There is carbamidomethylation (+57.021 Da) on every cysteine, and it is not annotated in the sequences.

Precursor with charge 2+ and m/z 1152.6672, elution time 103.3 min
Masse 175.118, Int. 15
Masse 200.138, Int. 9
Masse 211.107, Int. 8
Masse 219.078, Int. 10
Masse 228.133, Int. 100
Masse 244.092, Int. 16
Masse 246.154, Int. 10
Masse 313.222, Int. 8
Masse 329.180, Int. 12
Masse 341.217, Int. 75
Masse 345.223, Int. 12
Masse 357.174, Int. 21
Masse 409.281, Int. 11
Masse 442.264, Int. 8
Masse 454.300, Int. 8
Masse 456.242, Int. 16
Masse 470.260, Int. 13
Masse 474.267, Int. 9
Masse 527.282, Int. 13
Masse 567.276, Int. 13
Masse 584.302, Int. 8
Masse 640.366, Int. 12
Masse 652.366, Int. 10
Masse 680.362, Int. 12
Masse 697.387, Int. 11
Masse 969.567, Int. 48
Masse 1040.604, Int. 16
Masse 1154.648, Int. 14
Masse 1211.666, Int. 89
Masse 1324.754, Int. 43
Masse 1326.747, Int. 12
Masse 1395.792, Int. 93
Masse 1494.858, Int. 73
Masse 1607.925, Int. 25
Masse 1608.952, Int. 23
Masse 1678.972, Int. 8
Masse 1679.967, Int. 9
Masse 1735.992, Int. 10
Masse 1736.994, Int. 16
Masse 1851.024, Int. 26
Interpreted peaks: 175.12 is y_1, 200.14 is a_2, 211.11 is b_2-NH3, 228.13 is b_2, 244.09 is int. N[+0.9840]GA, 246.15 is y_2, 313.22 is a_3, 341.22 is b_3, 345.22 is y_3, 357.17 is int. LN[+0.9840]GA, 454.30 is b_4, 456.24 is int. NLLN[+0.9840], 474.27 is y_4, 680.36 is b_7-NH3, 697.39 is b_7, 969.57 is y_9, 1040.60 is y_10, 1154.65 is y_11, 1211.67 is y_12, 1324.75 is y_13, 1395.79 is y_14, 1494.86 is y_15, 1678.97 is y_17, 1679.97 is y_17 13C, 1735.99 is y_18, 1736.99 is y_18 13C, 1851.02 is y_19
Top hit: LNLLN[+0.9840]GAIVAIGNAPTALLEVAR, probability 90%
Chemical formula: C103H178N28O31
Monoisotopic mass: 2303.3213 Da
Error: -0.6 ppm
Share of listed intensity explained: 82%
Cleavages seen: 17 of 22
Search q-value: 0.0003
From protein: Cobalt-precorrin-8X methylmutase (cbiC, A0A0K2GAX8)
Residues: 129-151
Taxon: Nitrospira moscoviensis
Observed mass: 2303.320 Da
Order not shown by the fragments: L1-N2, P15-L19

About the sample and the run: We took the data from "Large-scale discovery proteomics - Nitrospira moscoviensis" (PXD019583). The material is from Nitrospira moscoviensis. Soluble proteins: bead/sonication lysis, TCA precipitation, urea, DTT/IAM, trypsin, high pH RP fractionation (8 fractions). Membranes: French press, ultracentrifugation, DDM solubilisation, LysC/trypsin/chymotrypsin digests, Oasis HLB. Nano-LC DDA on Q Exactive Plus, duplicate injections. The sample: run type: fraction series; strain: M-1; genome: NZ_CP011801.1; material: cells; medium: NOB mineral salts medium with nitrite; setting: membrane bioreactor, steady state; extract: soluble protein fraction, high pH reversed-phase fractionated; fraction: high pH fraction 7. Protease: trypsin.